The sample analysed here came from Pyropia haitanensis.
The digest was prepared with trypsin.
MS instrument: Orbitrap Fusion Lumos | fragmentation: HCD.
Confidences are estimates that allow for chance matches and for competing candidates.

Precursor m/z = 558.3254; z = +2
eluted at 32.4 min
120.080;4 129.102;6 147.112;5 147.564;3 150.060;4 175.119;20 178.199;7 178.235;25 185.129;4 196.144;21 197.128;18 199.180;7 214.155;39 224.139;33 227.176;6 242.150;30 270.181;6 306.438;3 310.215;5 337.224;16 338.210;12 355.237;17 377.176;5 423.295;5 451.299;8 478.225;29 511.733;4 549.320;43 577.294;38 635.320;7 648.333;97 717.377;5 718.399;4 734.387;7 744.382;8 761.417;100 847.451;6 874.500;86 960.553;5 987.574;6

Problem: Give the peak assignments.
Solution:
175.119	y1
377.176	y3
478.225	y4
577.294	y5
648.333	y6
761.417	y7
874.500	y8
987.574	y9
242.150	b2
355.237	b3
744.382	y7-NH3
224.139	b2-H2O
337.224	b3-H2O
338.210	b3-NH3
214.155	a2
549.320	prec-H2O²⁺
185.129	internal IA
199.180	internal LI-CO
227.176	internal LI

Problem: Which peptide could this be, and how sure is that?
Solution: QLIIAVTSDR
Confidence: near certain, 99%
Other candidates: none

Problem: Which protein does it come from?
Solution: Uncharacterized protein (I4F81_004513, A0ACC3BWT6, Pyropia yezoensis), residues 253 to 262.